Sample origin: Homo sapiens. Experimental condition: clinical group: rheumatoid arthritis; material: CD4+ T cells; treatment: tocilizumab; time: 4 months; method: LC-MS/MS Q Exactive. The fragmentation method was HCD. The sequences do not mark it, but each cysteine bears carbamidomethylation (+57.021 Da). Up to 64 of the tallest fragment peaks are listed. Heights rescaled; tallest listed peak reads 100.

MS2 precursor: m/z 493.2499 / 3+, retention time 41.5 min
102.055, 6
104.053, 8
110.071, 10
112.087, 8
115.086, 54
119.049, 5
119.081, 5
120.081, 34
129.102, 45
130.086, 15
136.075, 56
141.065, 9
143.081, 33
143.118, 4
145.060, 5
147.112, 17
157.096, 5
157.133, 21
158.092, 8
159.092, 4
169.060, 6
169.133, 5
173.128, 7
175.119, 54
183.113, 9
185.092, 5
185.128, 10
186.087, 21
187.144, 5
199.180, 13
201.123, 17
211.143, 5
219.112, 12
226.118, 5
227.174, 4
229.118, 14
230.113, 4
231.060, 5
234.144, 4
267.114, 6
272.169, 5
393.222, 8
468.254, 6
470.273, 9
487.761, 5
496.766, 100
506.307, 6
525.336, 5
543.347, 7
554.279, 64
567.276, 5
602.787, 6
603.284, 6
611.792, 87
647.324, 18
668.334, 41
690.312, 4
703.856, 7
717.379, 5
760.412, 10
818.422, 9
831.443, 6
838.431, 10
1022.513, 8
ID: AALDDGSALGRFER
Conf.: 99%
PTMs: none
Calculated mass: 1476.7321 Da
Share of listed intensity explained: 63%
Protein: Thymidine phosphorylase (TYMP, P19971)
Protein positions: 332-345
Matched peaks:
496.766,y9++
611.792,y11++
554.279,y10++
115.086,a2
175.119,y1
668.334,y12++
120.081,immonium F
143.081,b2
157.133,int(AL-CO)
647.324,y5-NH3
201.123,int(LD-CO)
229.118,int(LD)
185.128,int(AL)
760.412,y6-NH3
112.087,immonium R-NH3
158.092,y1-NH3
703.856,y13++
831.443,y7-NH3
603.284,y11-NH3++
602.787,y11-H2O++
102.055,immonium E
468.254,y8++
226.118,y3++
145.060,int(GS)
231.060,int(DD)
487.761,y9-H2O++